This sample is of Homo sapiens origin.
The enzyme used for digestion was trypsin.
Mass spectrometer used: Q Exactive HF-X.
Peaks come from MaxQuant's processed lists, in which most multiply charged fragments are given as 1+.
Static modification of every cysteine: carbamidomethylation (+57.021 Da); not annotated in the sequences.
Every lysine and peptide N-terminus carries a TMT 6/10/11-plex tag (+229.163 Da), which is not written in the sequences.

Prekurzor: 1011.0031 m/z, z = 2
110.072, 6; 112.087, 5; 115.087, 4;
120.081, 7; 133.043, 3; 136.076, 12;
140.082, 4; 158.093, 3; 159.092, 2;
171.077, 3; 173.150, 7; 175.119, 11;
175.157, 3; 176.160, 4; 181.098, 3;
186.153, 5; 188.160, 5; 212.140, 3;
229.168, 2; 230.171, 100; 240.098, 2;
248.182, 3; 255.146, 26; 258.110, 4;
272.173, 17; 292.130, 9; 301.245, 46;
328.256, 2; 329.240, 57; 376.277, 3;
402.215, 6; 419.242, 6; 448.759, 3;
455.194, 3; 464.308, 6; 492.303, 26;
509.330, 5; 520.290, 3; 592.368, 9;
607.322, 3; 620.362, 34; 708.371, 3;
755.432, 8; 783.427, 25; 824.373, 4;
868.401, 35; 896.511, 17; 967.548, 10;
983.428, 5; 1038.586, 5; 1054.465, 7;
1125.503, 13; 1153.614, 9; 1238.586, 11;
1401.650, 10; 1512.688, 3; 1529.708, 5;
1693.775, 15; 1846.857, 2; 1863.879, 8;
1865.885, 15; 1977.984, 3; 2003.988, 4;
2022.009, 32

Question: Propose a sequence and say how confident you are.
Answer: VYQYLAADCTSTFPR 0.99

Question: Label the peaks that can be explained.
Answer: tag ion 230.171 | b1 329.240 | a1 301.245 | y7 868.401 | b3 620.362 | y2-17 255.146 | b2 492.303 | b4 783.427 | y2 272.173 | b5 896.511 | y10 1125.503 | immonium Y 136.076 | y1 175.119 | y11 1238.586 | y12 1401.650 | b6 967.548 | int. YQ 292.130 | b8 1153.614 | a3 592.368 | a4 755.432 | y9 1054.465 | immonium F 120.081 | a2 464.308 | y3 419.242 | y3-17 402.215 | y13 1529.708 | b7 1038.586 | y8 983.428 | immonium R-17 112.087 | int. AAD 258.110 | y4 520.290 | y1-17 158.093 | int. YQY 455.194 | y13-17 1512.688 | y5 607.322 | immonium C(cam) 133.043 | y6 708.371

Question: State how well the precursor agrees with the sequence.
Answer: m/z (calc) = 1011.0036; error = -0.5 ppm.

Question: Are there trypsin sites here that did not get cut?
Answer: Zero.